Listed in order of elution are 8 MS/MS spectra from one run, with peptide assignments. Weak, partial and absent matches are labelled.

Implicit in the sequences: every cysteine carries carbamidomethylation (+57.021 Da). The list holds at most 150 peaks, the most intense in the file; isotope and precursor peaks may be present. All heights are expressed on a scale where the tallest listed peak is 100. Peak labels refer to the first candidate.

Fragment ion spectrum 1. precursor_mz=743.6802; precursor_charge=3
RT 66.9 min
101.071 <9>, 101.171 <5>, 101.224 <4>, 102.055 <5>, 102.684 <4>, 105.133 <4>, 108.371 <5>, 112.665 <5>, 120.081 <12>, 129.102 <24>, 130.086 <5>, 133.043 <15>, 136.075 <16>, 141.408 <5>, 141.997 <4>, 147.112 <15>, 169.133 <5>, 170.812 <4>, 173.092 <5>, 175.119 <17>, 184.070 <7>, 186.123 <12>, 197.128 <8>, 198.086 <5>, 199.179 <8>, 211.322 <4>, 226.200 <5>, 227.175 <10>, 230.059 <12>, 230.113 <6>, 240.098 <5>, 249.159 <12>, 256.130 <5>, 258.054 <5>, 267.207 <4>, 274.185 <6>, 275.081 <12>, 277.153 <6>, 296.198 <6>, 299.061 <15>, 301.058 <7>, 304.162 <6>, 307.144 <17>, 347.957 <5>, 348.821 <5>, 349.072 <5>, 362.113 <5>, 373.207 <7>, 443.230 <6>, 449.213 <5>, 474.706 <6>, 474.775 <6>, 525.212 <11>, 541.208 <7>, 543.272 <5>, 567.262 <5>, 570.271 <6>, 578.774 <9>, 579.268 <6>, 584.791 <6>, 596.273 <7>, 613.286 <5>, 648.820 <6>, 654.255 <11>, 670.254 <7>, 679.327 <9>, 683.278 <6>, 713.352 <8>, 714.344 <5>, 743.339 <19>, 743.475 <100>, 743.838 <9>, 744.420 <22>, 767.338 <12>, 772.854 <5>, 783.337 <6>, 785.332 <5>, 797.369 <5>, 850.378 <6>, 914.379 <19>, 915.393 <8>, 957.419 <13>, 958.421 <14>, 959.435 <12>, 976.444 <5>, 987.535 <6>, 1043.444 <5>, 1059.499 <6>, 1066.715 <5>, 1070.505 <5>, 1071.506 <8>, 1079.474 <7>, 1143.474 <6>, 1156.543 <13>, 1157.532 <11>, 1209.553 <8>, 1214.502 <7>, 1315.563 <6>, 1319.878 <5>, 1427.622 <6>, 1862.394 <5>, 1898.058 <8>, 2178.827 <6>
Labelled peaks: 147.11 = y1 | 307.14 = y2 | 525.21 = y4 | 654.26 = y5 | 767.34 = y6 | 914.38 = y7 | 1143.47 = y9 | 1214.50 = y10 | 1315.56 = y11 | 275.08 = b2 | 362.11 = b3 | 543.27 = b11²⁺ | 129.10 = y1-H2O | 130.09 = y1-NH3 | 850.38 = y7-CH4SO | 1079.47 = y9-CH4SO | 258.05 = b2-NH3 | 797.37 = b8-NH3 | 584.79 = b12-H2O²⁺ | 648.82 = b13-H2O²⁺ | 133.04 = a1 | 743.34 = prec³⁺ | 373.21 = internal VTAT | 101.07 = imm Q | 102.06 = imm E
Best candidate: CNSAGKPVVTATQM[Oxidation]LESMCK picked at isotope +1 [0.95]
Calculated monoisotopic mass: 2227.0105 Da; Matched intensity: 27%; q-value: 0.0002

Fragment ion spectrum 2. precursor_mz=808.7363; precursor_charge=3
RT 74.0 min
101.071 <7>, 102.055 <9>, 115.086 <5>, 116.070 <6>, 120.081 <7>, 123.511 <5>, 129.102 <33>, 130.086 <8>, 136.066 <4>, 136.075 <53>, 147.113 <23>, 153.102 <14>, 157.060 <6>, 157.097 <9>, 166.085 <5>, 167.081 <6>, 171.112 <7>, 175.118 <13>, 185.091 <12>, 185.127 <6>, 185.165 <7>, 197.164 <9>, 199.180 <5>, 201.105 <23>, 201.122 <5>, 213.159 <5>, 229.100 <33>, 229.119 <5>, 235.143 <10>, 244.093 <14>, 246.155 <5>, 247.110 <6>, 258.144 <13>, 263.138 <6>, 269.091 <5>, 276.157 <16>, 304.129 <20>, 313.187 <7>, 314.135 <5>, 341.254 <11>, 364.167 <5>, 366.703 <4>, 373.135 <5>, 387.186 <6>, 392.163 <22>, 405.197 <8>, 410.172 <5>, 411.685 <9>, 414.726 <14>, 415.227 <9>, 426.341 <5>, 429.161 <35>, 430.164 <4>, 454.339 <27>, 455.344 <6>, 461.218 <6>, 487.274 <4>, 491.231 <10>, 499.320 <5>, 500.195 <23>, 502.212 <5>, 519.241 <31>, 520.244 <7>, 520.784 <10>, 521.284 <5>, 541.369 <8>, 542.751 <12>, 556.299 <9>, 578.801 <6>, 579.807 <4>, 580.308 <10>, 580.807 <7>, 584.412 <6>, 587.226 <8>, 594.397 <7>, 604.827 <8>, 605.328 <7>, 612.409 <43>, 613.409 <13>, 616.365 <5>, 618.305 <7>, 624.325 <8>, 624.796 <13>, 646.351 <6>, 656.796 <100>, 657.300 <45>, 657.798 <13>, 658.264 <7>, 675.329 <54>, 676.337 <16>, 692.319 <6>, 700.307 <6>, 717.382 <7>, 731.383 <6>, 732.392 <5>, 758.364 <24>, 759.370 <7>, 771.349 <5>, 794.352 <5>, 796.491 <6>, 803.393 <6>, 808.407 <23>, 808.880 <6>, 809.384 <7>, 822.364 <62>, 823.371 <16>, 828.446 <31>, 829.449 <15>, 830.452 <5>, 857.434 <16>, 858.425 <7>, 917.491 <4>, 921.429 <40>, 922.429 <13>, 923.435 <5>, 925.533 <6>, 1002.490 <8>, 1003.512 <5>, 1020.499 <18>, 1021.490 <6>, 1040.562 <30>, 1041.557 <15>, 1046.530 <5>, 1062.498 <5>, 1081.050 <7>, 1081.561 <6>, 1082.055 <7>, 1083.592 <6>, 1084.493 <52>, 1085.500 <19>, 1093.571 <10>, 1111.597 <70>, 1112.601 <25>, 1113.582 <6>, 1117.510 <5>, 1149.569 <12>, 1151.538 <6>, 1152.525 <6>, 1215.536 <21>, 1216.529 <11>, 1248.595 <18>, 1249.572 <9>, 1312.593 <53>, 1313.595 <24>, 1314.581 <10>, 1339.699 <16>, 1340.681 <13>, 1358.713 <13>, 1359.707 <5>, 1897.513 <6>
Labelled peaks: 147.11 = y1 | 276.16 = y2 | 405.20 = y3 | 519.24 = y4 | 618.31 = y5 | 675.33 = y6 | 822.36 = y7 | 411.69 = y7²⁺ | 921.43 = y8 | 461.22 = y8²⁺ | 1084.49 = y9 | 542.75 = y9²⁺ | 1215.54 = y10 | 1312.59 = y11 | 656.80 = y11²⁺ | 692.32 = y12²⁺ | 341.25 = b3 | 454.34 = b4 | 541.37 = b5 | 612.41 = b6 | 796.49 = b8 | 925.53 = b9 | 1040.56 = b10 | 520.78 = b10²⁺ | 1111.60 = b11 | 556.30 = b11²⁺ | 604.83 = b12²⁺ | 1339.70 = b13 | 129.10 = y1-H2O | 130.09 = y1-NH3 | 258.14 = y2-H2O | 387.19 = y3-H2O | 502.21 = y4-NH3 | 758.36 = y7-CH4SO | 857.43 = y8-CH4SO | 1020.50 = y9-CH4SO | 1151.54 = y10-CH4SO | 1248.60 = y11-CH4SO | 624.80 = y11-CH4SO²⁺ | 594.40 = b6-H2O | 426.34 = a4 | 584.41 = a6 | 157.10 = internal GV | 167.08 = internal PS-H2O | 185.09 = internal PS | 185.17 = internal VI-CO | 201.11 = internal PM-CO | 201.12 = internal IS | 213.16 = internal VI | 229.10 = internal PM | 235.14 = internal YV-CO | 244.09 = internal NE | 247.11 = internal VM[Oxidation] | 263.14 = internal YV | 304.13 = internal VM[Oxidation]G | 314.14 = internal PSE | 373.14 = internal NEE | 392.16 = internal PMY | 410.17 = internal YVM[Oxidation] | 429.16 = internal PSED | 491.23 = internal PMYV | 500.20 = internal PSEDA | 102.06 = imm E | 136.08 = imm Y | 430.16 = internal PSED 13C | 455.34 = b4 13C | 520.24 = y4 13C | 521.28 = b10²⁺ 13C | 605.33 = b12²⁺ 13C | 613.41 = b6 13C | 657.30 = y11²⁺ 13C | 657.80 = y11²⁺ 13C2 | 676.34 = y6 13C | 759.37 = y7-CH4SO 13C | 823.37 = y7 13C | 922.43 = y8 13C | 923.44 = y8 13C2 | 1041.56 = b10 13C | 1085.50 = y9 13C | 1112.60 = b11 13C | 1216.53 = y10 13C | 1313.60 = y11 13C
Best candidate: KVIISAPSEDAPMYVM[Oxidation]GVNEEK picked at isotope +1 [0.99]
Calculated monoisotopic mass: 2422.1760 Da; Matched intensity: 74%; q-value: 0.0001

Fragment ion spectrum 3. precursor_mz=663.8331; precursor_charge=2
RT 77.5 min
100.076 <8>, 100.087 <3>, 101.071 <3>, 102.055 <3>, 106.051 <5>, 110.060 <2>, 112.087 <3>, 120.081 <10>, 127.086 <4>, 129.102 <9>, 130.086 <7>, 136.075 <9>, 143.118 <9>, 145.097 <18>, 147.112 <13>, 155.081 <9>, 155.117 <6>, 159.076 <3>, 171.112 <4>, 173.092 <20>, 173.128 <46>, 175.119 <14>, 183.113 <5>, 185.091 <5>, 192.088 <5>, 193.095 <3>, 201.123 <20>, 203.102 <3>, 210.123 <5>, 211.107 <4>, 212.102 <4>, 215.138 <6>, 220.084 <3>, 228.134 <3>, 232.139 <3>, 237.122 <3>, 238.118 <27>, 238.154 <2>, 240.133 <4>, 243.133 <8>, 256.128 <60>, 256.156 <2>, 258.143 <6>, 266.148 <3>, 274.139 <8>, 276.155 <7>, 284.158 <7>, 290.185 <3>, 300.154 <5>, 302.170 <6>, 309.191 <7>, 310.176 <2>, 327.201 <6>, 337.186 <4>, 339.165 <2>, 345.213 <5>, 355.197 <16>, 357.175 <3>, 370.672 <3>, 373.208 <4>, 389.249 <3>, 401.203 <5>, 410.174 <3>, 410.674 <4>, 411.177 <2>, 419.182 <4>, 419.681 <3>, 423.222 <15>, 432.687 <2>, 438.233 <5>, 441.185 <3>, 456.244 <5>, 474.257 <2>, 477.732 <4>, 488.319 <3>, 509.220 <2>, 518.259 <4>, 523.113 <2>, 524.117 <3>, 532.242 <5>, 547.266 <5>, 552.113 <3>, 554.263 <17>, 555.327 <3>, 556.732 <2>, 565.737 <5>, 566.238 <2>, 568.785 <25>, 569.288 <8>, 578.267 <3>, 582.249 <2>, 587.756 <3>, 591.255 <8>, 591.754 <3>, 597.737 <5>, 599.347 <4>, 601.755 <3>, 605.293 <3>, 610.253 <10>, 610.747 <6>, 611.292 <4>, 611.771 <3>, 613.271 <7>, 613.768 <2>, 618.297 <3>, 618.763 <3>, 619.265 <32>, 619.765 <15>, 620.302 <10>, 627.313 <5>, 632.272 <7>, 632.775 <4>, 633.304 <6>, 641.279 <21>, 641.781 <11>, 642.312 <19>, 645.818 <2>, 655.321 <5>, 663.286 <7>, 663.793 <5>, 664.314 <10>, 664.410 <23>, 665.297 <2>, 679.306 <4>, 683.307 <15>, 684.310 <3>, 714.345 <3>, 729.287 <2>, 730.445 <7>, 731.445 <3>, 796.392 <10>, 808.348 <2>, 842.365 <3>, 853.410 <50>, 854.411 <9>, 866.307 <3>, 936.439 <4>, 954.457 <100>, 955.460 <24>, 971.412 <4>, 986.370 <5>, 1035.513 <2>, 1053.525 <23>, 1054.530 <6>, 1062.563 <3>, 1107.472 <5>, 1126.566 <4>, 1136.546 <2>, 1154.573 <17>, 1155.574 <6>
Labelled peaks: 147.11 = y1 | 276.16 = y2 | 423.22 = y3 | 554.26 = y4 | 683.31 = y5 | 796.39 = y6 | 853.41 = y7 | 954.46 = y8 | 477.73 = y8²⁺ | 1053.53 = y9 | 1154.57 = y10 | 173.09 = b2 | 274.14 = b3 | 373.21 = b4 | 474.26 = b5 | 129.10 = y1-H2O | 130.09 = y1-NH3 | 258.14 = y2-H2O | 936.44 = y8-H2O | 1035.51 = y9-H2O | 518.26 = y9-H2O²⁺ | 568.79 = y10-H2O²⁺ | 155.08 = b2-H2O | 256.13 = b3-H2O | 355.20 = b4-H2O | 456.24 = b5-H2O | 145.10 = a2 | 345.21 = a4 | 655.32 = prec-NH3²⁺ | 143.12 = internal GL-CO | 159.08 = internal TG | 171.11 = internal GL | 173.13 = internal TV-CO | 183.11 = internal TV-H2O | 185.09 = internal TT-H2O | 201.12 = internal TV | 203.10 = internal TT | 215.14 = internal LE-CO | 243.13 = internal LE | 284.16 = internal TTV-H2O | 300.15 = internal GLE | 302.17 = internal TTV | 401.20 = internal TGLE | 102.06 = imm E | 120.08 = imm F | 569.29 = y10-H2O²⁺ 13C | 684.31 = y5 13C | 854.41 = y7 13C | 955.46 = y8 13C | 1054.53 = y9 13C | 1155.57 = y10 13C
Best candidate: ATTVTGLEMFQ[Deamidated]K [0.99]
Calculated monoisotopic mass: 1325.6537 Da; Mass error: -1.5 ppm; Matched intensity: 56%; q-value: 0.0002

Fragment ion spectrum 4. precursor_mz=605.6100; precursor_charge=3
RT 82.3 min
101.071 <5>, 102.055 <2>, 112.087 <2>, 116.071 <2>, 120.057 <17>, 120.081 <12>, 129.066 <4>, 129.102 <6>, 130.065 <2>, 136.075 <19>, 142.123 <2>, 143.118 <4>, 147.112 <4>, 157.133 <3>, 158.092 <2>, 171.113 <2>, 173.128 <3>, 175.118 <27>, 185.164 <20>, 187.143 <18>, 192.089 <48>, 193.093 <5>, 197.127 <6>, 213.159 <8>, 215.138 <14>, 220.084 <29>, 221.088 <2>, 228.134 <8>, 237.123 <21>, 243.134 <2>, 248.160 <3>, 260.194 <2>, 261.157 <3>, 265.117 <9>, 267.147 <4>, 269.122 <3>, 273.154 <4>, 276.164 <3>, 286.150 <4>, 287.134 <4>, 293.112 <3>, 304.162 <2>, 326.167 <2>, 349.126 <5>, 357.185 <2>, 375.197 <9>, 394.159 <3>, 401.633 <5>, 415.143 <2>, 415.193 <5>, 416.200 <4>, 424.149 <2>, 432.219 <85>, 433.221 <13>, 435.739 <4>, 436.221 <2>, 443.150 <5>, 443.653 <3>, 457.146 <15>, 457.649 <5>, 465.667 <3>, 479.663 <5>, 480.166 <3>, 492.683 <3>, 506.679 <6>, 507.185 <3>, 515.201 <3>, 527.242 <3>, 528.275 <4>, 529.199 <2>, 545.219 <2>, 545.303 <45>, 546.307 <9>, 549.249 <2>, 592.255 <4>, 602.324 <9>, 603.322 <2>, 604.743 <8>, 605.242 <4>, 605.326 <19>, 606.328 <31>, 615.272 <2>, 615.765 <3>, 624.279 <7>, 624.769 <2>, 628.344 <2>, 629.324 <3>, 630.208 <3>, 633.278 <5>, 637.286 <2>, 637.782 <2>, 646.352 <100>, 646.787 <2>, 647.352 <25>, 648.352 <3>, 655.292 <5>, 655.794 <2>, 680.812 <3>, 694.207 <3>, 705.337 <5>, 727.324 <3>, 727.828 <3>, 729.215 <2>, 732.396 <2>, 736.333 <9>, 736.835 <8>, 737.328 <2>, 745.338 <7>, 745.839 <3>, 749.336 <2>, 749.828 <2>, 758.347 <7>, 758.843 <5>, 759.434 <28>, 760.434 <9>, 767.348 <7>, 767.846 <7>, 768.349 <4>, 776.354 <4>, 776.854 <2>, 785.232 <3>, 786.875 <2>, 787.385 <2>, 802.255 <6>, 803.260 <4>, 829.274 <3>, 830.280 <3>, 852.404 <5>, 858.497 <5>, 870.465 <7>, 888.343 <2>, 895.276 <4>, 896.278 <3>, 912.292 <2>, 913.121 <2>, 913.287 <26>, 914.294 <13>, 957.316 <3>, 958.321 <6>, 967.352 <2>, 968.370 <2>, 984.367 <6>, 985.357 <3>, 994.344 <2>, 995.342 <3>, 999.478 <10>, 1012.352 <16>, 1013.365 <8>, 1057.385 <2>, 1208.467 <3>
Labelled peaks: nothing assigned
Best candidate: unknown

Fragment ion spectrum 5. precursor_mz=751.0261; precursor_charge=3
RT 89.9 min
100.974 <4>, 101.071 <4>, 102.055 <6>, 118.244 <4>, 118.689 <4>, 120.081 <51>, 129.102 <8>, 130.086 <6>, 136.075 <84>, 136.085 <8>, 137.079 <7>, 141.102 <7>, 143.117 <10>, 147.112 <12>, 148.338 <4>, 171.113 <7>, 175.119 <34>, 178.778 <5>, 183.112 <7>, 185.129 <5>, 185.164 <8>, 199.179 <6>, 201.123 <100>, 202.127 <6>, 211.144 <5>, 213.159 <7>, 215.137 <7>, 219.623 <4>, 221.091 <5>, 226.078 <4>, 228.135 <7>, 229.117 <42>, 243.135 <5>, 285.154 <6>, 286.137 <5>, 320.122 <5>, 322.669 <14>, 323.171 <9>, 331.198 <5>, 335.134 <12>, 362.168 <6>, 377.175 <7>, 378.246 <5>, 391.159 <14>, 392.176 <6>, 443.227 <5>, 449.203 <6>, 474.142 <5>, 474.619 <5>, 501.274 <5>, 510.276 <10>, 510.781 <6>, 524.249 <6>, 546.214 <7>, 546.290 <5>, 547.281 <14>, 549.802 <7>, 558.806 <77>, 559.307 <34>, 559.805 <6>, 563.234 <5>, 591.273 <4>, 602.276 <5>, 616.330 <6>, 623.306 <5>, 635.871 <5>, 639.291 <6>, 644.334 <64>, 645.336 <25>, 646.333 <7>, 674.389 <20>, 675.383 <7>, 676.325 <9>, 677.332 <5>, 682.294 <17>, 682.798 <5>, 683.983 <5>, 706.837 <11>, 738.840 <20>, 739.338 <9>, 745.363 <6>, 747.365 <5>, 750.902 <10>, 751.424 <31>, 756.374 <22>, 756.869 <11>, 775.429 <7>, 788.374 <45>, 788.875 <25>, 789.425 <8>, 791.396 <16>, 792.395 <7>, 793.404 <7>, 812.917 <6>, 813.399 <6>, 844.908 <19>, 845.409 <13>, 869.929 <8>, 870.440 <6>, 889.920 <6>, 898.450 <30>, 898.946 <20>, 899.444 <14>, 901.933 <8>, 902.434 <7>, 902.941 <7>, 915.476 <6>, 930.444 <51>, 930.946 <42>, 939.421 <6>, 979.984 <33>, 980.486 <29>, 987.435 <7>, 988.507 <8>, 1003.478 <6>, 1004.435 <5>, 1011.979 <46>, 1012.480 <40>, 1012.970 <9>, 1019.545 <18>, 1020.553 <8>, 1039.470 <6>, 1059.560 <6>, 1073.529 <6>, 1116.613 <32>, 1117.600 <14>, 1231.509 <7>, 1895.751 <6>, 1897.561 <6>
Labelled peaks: nothing assigned
Best candidate: no confident match

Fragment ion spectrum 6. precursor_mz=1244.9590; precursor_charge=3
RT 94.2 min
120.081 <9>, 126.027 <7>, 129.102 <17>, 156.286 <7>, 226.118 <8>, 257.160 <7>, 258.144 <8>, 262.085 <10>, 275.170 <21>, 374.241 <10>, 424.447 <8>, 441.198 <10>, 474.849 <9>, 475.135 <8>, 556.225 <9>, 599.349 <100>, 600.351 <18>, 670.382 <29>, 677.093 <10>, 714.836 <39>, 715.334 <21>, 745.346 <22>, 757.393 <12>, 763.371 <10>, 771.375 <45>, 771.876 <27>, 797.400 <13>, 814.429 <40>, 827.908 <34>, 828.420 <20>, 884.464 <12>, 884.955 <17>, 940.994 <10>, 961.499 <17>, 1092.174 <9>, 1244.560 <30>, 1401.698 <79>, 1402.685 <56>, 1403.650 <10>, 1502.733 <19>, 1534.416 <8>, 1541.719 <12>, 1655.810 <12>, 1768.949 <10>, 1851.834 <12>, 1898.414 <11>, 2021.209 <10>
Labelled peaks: 275.17 = y2 | 374.24 = y3 | 599.35 = y5 | 670.38 = y6 | 814.43 = y8 | 961.50 = y9 | 1401.70 = y13 | 1502.73 = y14 | 745.35 = b7 | 714.84 = b13²⁺ | 1541.72 = b14 | 771.38 = b14²⁺ | 827.91 = b15²⁺ | 884.46 = b16²⁺ | 940.99 = b17²⁺ | 129.10 = y1-H2O | 257.16 = y2-H2O | 258.14 = y2-NH3 | 797.40 = y8-NH3 | 226.12 = internal PQ | 262.09 = internal CT | 441.20 = internal PEDV | 556.23 = internal PEDVD | 120.08 = imm F | 600.35 = y5 13C | 715.33 = b13²⁺ 13C | 771.88 = b14²⁺ 13C
Best candidate: ALEM[Oxidation]ANVKPEDVDLILLCTSTPDDLFGSAPQVQK picked at isotope +2 [0.90]
Calculated monoisotopic mass: 3729.8481 Da; Matched intensity: 70%; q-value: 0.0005; From protein: Uncharacterized protein (AXG93_685s1010, A0A176WGV0); Residues: 188-221

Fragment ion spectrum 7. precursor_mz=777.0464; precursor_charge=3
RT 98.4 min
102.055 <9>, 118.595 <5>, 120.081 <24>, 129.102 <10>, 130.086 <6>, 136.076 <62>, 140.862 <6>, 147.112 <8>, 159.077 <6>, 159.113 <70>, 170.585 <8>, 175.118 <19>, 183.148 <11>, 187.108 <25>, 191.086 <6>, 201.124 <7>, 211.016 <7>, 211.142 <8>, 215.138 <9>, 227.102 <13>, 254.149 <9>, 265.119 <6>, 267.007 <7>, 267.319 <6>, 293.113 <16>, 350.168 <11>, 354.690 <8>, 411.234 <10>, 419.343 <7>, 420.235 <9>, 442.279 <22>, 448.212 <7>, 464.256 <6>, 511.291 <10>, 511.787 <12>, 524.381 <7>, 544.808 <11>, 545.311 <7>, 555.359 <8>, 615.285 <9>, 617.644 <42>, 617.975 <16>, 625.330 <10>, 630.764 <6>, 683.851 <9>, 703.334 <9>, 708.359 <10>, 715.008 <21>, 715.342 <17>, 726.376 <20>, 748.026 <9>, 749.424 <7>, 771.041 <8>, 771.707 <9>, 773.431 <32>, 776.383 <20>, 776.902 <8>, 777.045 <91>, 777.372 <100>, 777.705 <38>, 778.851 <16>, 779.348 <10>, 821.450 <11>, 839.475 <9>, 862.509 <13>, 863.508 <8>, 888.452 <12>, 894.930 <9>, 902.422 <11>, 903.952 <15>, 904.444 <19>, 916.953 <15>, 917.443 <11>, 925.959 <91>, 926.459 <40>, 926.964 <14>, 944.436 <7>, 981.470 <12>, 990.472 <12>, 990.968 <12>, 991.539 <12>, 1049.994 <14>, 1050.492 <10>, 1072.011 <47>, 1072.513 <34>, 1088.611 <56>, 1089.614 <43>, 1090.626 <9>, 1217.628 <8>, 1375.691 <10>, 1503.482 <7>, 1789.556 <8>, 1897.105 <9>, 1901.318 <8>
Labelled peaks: 175.12 = y1 | 442.28 = y4 | 555.36 = y5 | 773.43 = y7 | 925.96 = y17²⁺ | 990.47 = y18²⁺ | 1072.01 = y19²⁺ | 715.01 = y19³⁺ | 187.11 = b2 | 350.17 = b3 | 1375.69 = y13-H2O | 916.95 = y17-H2O²⁺ | 917.44 = y17-NH3²⁺ | 981.47 = y18-H2O²⁺ | 159.11 = a2 | 771.04 = prec-H2O³⁺ | 777.05 = prec³⁺ | 102.06 = imm E | 136.08 = imm Y | 715.34 = y19³⁺ 13C | 926.46 = y17²⁺ 13C | 926.96 = y17²⁺ 13C2 | 990.97 = y18²⁺ 13C | 1072.51 = y19²⁺ 13C
Best candidate: SVYEPMQTGLIAIDSMIPIGR, carrying a calcium ion in place of two protons (+37.947 Da) at an undetermined site [0.40] or none of these [0.60]

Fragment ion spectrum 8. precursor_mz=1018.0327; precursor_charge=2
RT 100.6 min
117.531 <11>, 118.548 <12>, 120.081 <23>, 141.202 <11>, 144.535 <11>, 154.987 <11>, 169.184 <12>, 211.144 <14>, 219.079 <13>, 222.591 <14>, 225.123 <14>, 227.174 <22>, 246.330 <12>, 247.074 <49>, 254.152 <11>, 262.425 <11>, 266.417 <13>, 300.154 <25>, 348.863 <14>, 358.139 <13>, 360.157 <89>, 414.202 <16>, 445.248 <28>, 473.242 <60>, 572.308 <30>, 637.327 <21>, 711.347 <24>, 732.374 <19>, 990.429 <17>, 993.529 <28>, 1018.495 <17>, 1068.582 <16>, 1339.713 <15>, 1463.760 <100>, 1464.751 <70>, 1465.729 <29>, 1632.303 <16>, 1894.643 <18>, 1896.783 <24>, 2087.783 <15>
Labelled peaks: 637.33 = y6 | 993.53 = y10 | 1463.76 = y14 | 732.37 = y14²⁺ | 247.07 = b2 | 360.16 = b3 | 473.24 = b4 | 572.31 = b5 | 219.08 = a2 | 445.25 = a4 | 227.17 = internal II | 358.14 = internal PEM | 1464.75 = y14 13C
Best candidate: N[Deamidated]MIIVPEMIGSVIGVYNGK [0.85] or none of these [0.15]
Calculated monoisotopic mass: 2034.0530 Da; Mass error: -1.0 ppm; Matched intensity: 56%; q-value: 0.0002

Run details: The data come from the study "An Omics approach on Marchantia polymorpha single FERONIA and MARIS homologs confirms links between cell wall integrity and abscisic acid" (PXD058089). Sample source (organism): Marchantia polymorpha. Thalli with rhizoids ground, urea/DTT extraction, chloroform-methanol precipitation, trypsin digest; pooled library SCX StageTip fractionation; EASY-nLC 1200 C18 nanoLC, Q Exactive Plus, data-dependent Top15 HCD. The sample: run type: fraction series; material: thallus with rhizoids; pooled conditions: Tak-1, Tak-2, Mpfer-1, Mpmri-1; extract: strong cation exchange fractionation; fraction: SCX fraction 6. The protein sample was treated with trypsin for digestion. The instrument in this experiment was Q Exactive Plus; ions were fragmented by HCD.